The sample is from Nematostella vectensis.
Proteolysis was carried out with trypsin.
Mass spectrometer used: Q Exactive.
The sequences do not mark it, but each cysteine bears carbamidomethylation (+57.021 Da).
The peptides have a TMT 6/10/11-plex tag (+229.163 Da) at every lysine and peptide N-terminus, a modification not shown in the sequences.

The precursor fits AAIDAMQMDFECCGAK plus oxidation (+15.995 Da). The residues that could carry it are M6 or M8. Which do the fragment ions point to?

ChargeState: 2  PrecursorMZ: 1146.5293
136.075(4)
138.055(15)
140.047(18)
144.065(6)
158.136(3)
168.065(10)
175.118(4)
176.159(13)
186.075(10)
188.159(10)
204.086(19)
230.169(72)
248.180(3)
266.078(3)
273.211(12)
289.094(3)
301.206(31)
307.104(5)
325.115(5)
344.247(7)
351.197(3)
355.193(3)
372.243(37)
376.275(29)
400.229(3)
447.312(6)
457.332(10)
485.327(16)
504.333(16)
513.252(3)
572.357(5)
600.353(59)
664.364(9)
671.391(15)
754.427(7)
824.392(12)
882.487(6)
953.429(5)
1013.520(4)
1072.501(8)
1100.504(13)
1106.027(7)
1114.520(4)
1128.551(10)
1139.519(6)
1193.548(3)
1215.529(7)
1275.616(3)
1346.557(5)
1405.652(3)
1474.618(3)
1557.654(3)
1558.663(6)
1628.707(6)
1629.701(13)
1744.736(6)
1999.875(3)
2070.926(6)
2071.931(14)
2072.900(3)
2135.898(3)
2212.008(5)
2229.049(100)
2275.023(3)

The peptide is AAIDAM[Oxidation]QMDFECCGAK, with the modification on M6. The site that agrees with y9 at 1346.557 and y10 at 1474.618 is M6 and not M8.

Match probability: 0.98
Explained peaks:
y1	376.275
y2	447.312
y3	504.333
y4	664.364
y5	824.392
y6	953.429
y7	1100.504
y8	1215.529
y9	1346.557
y10	1474.618
b1	301.206
b2	372.243
b3	485.327
b4	600.353
b5	671.391
y12-CH4SO	1628.707
b6-CH4SO	754.427
b7-CH4SO	882.487
b8-CH4SO	1013.520
b9-CH4SO	1128.551
b10-CH4SO	1275.616
a1	273.211
a2	344.247
a3	457.332
a4	572.357
internal-CGA	289.094
whole tag	230.169